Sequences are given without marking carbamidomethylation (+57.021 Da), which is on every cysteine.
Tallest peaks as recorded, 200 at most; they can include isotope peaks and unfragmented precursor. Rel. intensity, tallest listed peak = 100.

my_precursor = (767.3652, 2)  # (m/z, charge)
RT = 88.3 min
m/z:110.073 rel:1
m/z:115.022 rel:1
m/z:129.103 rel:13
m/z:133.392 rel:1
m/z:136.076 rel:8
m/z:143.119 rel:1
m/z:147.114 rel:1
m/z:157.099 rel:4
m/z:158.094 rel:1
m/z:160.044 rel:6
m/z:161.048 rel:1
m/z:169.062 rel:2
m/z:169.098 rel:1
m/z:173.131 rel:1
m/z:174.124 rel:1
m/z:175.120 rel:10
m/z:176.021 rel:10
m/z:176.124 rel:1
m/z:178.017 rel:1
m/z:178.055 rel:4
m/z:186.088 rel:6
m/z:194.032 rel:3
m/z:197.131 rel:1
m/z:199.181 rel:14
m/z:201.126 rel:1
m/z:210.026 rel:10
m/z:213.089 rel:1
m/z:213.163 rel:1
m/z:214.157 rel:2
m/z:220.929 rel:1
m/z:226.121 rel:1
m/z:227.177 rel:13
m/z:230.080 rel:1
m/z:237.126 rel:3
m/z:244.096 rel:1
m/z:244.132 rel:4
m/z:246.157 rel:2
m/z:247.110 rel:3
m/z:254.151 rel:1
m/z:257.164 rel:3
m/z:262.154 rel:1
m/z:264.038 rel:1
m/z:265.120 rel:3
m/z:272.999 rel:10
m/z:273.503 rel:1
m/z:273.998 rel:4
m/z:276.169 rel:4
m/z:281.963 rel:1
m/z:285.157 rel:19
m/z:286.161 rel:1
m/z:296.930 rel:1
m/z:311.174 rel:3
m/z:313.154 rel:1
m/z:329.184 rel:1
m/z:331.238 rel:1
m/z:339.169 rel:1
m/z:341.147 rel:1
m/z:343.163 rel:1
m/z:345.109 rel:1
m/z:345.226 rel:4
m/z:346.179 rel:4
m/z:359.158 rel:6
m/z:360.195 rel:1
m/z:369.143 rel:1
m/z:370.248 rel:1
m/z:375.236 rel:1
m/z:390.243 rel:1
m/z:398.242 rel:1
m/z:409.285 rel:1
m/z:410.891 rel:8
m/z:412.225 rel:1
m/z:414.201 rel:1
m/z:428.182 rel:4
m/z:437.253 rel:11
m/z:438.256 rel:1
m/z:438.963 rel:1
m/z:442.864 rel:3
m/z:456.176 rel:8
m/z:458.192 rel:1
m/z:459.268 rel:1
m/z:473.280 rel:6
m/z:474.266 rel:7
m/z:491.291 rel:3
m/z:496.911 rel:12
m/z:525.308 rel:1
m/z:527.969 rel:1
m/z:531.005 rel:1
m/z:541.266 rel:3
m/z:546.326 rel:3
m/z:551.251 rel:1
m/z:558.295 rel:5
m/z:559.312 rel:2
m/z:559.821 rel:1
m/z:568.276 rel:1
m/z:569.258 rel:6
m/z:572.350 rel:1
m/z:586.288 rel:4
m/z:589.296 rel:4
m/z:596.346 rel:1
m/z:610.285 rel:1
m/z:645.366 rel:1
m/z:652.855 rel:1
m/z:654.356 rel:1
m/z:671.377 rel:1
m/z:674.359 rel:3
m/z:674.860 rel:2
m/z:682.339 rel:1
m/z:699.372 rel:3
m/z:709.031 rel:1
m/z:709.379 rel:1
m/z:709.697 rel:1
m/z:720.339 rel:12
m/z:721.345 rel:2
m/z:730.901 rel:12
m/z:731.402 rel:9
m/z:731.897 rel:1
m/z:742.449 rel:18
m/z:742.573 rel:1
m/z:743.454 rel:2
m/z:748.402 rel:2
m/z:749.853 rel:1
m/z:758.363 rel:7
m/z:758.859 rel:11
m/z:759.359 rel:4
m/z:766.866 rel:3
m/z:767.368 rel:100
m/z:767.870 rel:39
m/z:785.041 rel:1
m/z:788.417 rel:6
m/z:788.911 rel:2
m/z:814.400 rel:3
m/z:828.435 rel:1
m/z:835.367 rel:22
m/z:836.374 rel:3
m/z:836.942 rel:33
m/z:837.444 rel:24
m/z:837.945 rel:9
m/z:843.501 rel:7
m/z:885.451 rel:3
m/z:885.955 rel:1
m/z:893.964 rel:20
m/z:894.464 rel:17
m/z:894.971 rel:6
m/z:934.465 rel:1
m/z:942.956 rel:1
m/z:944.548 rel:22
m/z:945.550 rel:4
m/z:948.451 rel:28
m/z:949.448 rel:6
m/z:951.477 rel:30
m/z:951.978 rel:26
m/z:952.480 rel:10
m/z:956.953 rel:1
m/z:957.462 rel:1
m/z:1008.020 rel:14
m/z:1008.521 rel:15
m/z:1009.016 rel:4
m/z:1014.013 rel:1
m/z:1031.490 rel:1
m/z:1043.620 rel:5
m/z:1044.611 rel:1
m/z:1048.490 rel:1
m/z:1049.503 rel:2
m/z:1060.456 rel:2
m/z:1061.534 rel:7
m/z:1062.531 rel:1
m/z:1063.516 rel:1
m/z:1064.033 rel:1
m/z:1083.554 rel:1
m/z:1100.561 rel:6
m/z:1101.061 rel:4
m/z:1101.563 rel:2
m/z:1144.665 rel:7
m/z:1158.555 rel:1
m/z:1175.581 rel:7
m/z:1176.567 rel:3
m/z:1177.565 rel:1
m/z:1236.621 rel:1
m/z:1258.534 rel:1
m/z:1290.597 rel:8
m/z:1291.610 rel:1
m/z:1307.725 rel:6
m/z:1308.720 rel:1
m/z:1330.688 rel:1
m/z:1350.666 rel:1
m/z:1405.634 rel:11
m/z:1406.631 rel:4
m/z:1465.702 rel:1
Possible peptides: {"KDDNLLDMDEVAR": "very strong, 99%"}
Modified residues: none; Formula: C62H104N18O25S; Calculated monoisotopic mass: 1532.7141 Da; Error: +1.2 ppm; Share of listed intensity explained: 36%; Measured neutral mass: 1532.716 Da; Residues the ladder does not order: none
Annotated peaks:
767.368	precursor 2+
767.870	precursor 2+ iso1
948.451	y8
835.367	y7
720.339	y6
1405.634	y12
758.859	precursor-NH3 2+
175.120	y1
1290.597	y11
456.176	b4-NH3
474.266	y4
1061.534	y9
758.363	precursor-H2O 2+
1175.581	y10
949.448	y8 iso1
359.158	b3
569.258	b5-NH3
558.295	a5
589.296	y5
586.288	b5
1406.631	y12 iso1
345.226	y3
244.132	b2
759.359	precursor-NH3 2+ iso1
814.400	b7
836.374	y7 iso1
699.372	b6
246.157	y2
721.345	y6 iso1
1291.610	y11 iso1
226.121	b2-H2O
458.192	DDNL internal
671.377	a6
1062.531	y9 iso1
682.339	b6-NH3
343.163	DNL internal
158.094	y1-NH3
1158.555	y10-NH3
341.147	b3-H2O
568.276	b5-H2O
176.124	y1 iso1
Probable second peptide in the scan: LIYTVTTPVSQIAK [z=2] - y1 147.114, b2 227.177, y3 331.238, b3 390.243, b4 491.291, y5 546.326, y7 742.449, y8 843.501, y9 944.548, y10 1043.620, y11 1144.665, y12 1307.725

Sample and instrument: The digesting enzyme was trypsin. Spectrometer: Q Exactive.